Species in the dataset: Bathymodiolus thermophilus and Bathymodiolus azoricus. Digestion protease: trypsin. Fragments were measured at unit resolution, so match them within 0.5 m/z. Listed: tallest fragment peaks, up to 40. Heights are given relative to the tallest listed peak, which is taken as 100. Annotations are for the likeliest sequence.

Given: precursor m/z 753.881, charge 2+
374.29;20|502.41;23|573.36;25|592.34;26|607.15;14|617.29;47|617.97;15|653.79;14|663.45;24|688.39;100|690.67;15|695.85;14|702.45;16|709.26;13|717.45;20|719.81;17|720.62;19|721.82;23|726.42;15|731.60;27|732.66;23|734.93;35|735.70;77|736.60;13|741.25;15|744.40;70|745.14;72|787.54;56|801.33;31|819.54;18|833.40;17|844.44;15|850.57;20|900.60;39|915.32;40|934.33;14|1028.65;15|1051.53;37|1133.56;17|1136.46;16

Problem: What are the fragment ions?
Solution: 374.29 y3 +QAR; 502.41 y4 +Q; 573.36 y5 +A; 688.39 y6 +D; 787.54 y7 +V; 900.60 y8 +L; 1028.65 y9 +Q; 819.54 b7; 1133.56 b10 +DAQ; 702.45 b6-H2O; 745.14 precursor-H2O++

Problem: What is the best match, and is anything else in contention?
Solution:
- TVDYQLVDAQQAR (99%)

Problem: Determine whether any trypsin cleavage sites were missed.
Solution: No missed cleavages.

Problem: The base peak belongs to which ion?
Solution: The ion y6 gives the peak at m/z 688.39; it corresponds to the last 6 residues (DAQQAR), charge 1+.